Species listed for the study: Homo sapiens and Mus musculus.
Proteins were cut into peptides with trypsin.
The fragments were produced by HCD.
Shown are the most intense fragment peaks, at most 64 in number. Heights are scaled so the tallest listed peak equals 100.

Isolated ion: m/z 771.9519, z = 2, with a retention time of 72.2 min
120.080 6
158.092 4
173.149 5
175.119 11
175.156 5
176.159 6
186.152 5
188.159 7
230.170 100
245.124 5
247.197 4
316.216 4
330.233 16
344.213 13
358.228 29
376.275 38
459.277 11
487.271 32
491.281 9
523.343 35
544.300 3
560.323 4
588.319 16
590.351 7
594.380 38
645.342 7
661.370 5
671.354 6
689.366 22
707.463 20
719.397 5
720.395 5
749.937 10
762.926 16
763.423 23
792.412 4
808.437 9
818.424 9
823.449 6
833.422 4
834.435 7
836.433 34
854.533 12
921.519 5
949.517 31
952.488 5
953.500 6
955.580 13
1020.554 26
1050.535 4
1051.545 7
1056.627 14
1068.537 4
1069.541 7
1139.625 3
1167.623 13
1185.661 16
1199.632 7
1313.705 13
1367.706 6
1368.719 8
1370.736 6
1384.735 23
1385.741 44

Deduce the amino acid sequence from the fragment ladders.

Neutral mass 1541.889 Da (precursor m/z 771.9519, 2+).

y series from the C-terminal end, starting value H2O + H+ (19.018):
y1 376.275: +357.257 = K(+229.16)
y2 523.343: +147.068 = F
y3 594.380: +71.037 = A
y4 707.463: +113.083 = L/I
y5 854.533: +147.070 = F
y6 955.580: +101.047 = T
y7 1056.627: +101.047 = T
y8 1185.661: +129.034 = E
The last y ion falls 357.24 short of MH+, which corresponds to Q with the terminal +229.16

b series, read from the N-terminus, starting from a proton (1.007):
b1 358.228: +357.221 = Q with the terminal +229.16
b2 487.271: +129.043 = E
b3 588.319: +101.048 = T
b4 689.366: +101.047 = T
b5 836.433: +147.067 = F
b6 949.517: +113.084 = L/I
b7 1020.554: +71.037 = A
b8 1167.623: +147.069 = F
From the last b ion to the whole peptide (MH+, less water): 357.26 = K(+229.16)

(+229.16)-QETTFLAFK(+229.16) is the matched peptide, and its calculated mass is 1541.886 Da. The mass differences alone cannot distinguish L from I.

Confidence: confident
Matched peaks:
| m/z | ion |
|---|---|
| 120.080 | Imm-F |
| 230.170 | intact tag |
| 330.233 | a(1) |
| 358.228 | b(1) |
| 376.275 | y(1) |
| 459.277 | a(2) |
| 487.271 | b(2) |
| 523.343 | y(2) |
| 560.323 | a(3) |
| 588.319 | b(3) |
| 594.380 | y(3) |
| 661.370 | a(4) |
| 671.354 | b(4)-H2O |
| 689.366 | b(4) |
| 707.463 | y(4) |
| 808.437 | a(5) |
| 818.424 | b(5)-H2O |
| 836.433 | b(5) |
| 854.533 | y(5) |
| 921.519 | a(6) |
| 949.517 | b(6) |
| 955.580 | y(6) |
| 1020.554 | b(7) |
| 1056.627 | y(7) |
| 1139.625 | a(8) |
| 1167.623 | b(8) |
| 1185.661 | y(8) |